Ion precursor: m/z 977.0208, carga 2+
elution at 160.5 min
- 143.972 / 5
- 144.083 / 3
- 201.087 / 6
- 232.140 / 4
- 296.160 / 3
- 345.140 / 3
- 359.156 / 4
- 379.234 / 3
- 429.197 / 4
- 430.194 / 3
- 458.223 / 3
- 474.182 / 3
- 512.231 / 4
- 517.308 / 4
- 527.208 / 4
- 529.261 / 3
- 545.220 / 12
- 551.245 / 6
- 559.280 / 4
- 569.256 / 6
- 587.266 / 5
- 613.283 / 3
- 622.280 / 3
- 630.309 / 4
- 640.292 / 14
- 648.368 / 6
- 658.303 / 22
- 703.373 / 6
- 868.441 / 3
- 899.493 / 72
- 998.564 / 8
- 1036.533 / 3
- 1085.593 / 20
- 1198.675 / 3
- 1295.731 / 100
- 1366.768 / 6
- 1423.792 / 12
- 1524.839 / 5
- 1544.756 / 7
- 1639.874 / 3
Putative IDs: {"EALDTGAPISVPVGEATLGR": "99%"}
Calculated mass: 1952.0215 Da
Observed mass: 1952.027 Da
Residues whose order the peaks leave open: E1-A2, P12-V13, G14-E15, A16-L18, G19-R20
Annotation:
- 143.972 / 5 "n/a"
- 144.083 / 3 "n/a"
- 201.087 / 6 "b2"
- 232.140 / 4 "y2"
- 296.160 / 3 "b3-H2O"
- 345.140 / 3 "internal-DTGA"
- 359.156 / 4 "internal-GEAT"
- 379.234 / 3 "n/a"
- 429.197 / 4 "b4"
- 430.194 / 3 "n/a"
- 458.223 / 3 "n/a"
- 474.182 / 3 "n/a"
- 512.231 / 4 "b5-H2O"
- 517.308 / 4 "y5"
- 527.208 / 4 "n/a"
- 529.261 / 3 "n/a"
- 545.220 / 12 "n/a"
- 551.245 / 6 "n/a"
- 559.280 / 4 "n/a"
- 569.256 / 6 "b6-H2O"
- 587.266 / 5 "b6"
- 613.283 / 3 "n/a"
- 622.280 / 3 "n/a"
- 630.309 / 4 "a7"
- 640.292 / 14 "b7-H2O"
- 648.368 / 6 "y13 2+"
- 658.303 / 22 "b7"
- 703.373 / 6 "y7"
- 868.441 / 3 "b9"
- 899.493 / 72 "y9"
- 998.564 / 8 "y10"
- 1036.533 / 3 "b11-H2O"
- 1085.593 / 20 "y11"
- 1198.675 / 3 "y12"
- 1295.731 / 100 "y13"
- 1366.768 / 6 "y14"
- 1423.792 / 12 "y15"
- 1524.839 / 5 "y16"
- 1544.756 / 7 "n/a"
- 1639.874 / 3 "y17"

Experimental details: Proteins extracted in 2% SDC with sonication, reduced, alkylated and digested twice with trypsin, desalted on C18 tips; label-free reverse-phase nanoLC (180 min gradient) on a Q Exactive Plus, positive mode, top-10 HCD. Experimental condition: organism: Synechococcus; treatment: cyanophage infection. Digestion: trypsin. MS/MS fragmentation: HCD.